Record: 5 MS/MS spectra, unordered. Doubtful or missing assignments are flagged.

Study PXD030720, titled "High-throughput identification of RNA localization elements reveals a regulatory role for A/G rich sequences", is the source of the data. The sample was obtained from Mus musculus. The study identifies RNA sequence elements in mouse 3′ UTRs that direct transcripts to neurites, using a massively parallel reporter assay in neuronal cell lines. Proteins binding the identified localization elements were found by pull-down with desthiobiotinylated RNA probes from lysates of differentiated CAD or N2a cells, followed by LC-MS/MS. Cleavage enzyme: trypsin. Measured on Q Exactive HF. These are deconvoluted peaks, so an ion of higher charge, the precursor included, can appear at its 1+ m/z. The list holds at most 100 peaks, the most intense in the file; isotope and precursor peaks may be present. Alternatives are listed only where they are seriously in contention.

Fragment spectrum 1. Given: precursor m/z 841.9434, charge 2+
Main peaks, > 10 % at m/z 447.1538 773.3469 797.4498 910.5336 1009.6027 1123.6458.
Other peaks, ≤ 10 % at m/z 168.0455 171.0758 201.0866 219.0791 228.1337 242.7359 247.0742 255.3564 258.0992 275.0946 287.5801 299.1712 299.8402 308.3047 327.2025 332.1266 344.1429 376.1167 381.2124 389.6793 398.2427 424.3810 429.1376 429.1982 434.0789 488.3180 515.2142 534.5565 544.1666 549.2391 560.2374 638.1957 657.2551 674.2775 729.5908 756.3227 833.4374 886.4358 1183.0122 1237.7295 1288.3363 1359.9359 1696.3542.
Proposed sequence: DMEALNVLPPDVLTR
Conf.: 0.99
Modifications: none | Molecular formula: C73H123N19O24S | Error: +0.8 ppm | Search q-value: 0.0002 | Stretches of unproven order: D1-M2, P9-D11, V12-R15
Labelled peaks: int(EA) = 201.0866; a2 = 219.0791; int(LN) = 228.1337; b2 = 247.0742; int(ALN) = 299.1712; int(LNV) = 327.2025; int(MEA) = 332.1266; b3 = 376.1167; b4 = 447.1538; y4 = 488.3180; b5 = 560.2374; b6-NH3 = 657.2551; b6 = 674.2775; b7-NH3 = 756.3227; b7 = 773.3469; y7 = 797.4498; b8 = 886.4358; y8 = 910.5336; y9 = 1009.6027; y10 = 1123.6458

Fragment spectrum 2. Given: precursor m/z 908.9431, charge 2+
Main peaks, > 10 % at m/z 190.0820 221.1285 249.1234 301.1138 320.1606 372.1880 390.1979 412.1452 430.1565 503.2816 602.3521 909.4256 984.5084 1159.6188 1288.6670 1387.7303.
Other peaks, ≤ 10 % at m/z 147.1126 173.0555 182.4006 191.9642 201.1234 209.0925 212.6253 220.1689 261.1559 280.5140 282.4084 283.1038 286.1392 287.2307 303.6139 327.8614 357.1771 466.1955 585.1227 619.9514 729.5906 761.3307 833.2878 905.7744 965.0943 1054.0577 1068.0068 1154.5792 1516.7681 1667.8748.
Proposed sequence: DGQEVEESDIIVLENK
Conf.: 0.99
Modifications: none | Molecular formula: C76H125N19O32 | Error: -1.2 ppm | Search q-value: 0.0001 | Stretches of unproven order: D1-G2, E7-I11
Labelled peaks: y1 = 147.1126; b2 = 173.0555; y2 = 261.1559; b3-H2O = 283.1038; b3 = 301.1138; int(QEV) = 357.1771; y3-H2O = 372.1880; y3 = 390.1979; b4-H2O = 412.1452; b4 = 430.1565; y4 = 503.2816; y5 = 602.3521; y10 = 1159.6188; y11 = 1288.6670; y12 = 1387.7303; y13 = 1516.7681

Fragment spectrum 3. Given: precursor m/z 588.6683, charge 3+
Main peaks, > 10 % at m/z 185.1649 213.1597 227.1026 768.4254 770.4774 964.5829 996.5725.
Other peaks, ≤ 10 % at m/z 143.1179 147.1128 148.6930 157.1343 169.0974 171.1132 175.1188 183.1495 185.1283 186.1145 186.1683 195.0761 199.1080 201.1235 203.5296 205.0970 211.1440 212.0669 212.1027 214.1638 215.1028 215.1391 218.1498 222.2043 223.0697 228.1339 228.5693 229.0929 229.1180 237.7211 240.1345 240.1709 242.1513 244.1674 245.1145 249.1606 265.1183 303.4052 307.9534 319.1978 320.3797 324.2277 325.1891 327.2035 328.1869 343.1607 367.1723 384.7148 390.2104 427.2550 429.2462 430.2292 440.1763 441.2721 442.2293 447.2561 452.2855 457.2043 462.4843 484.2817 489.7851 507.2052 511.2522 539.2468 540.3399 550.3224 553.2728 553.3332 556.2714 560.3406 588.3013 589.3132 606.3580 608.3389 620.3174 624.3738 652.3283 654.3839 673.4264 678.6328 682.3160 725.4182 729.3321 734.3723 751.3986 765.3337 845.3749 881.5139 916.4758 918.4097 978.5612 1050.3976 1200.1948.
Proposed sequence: VLVDINNPEPLIQTAK
Conf.: 0.99
Modifications: none | Molecular formula: C79H134N20O25 | Error: +0.1 ppm | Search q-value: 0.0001 | Stretches of unproven order: V1-L2, V3-D4, P8-E9
Labelled peaks: y1 = 147.1128; int(PL-CO) = 183.1495; a2 = 185.1649; a2 M+1 = 186.1683; int(PE-CO) = 199.1080; y2-NH3 = 201.1235; int(PL) = 211.1440; int(NP) = 212.1027; b2 = 213.1597; b2 M+1 = 214.1638; int(VD) = 215.1028; y2 = 218.1498; int(PE) = 227.1026; int(IN) = 228.1339; int(NN) = 229.0929; int(DI) = 229.1180; int(IQ) = 242.1513; y3 = 319.1978; int(PLI) = 324.2277; int(LVD) = 328.1869; int(DIN) = 343.1607; b4 = 427.2550; y4-H2O = 429.2462; y4-NH3 = 430.2292; int(LVDI) = 441.2721; int(VDIN) = 442.2293; y4 = 447.2561; int(PLIQ) = 452.2855; int(DINN) = 457.2043; y9-H2O++ = 489.7851; b5 = 540.3399; int(PEPLI) = 550.3224; int(PLIQT) = 553.3332; y5 = 560.3406; int(PLIQTA) = 624.3738; b6 = 654.3839; y6 = 673.4264; b7-NH3 = 751.3986; b7 = 768.4254; y7 = 770.4774; y8-H2O = 881.5139; y9-H2O = 978.5612; y9 = 996.5725

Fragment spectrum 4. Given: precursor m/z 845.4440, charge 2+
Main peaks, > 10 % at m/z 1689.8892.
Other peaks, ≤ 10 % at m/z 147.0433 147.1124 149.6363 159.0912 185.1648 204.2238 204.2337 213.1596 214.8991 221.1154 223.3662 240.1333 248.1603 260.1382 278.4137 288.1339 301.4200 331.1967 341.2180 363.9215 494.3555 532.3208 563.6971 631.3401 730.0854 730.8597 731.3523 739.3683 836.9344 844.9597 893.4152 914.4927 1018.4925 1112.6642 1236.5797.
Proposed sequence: VIQLTDKEQSNWTK
Conf.: 0.90
Modifications: none | Molecular formula: C74H120N20O25 | Error: +0.1 ppm | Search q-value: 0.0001 | Stretches of unproven order: V1-I2, T5-W12
Labelled peaks: y1 = 147.1124; immonium W = 159.0912; a2 = 185.1648; b2 = 213.1596; y2 = 248.1603; b3 = 341.2180; y12-NH3++ = 730.8597; y12++ = 739.3683; precursor-NH3++ = 836.9344; y10 = 1236.5797; precursor = 1689.8892

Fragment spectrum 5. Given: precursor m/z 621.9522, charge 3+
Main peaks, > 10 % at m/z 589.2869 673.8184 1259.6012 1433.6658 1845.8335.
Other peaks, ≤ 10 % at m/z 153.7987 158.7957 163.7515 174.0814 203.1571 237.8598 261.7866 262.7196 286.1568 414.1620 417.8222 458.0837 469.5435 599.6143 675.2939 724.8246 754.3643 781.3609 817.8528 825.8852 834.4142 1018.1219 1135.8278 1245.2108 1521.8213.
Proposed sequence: (ac)-MGRMSPSWWTSWGPR
Conf.: 0.60
Labelled peaks: y11++ = 673.8184; b11++ = 675.2939; y10 = 1259.6012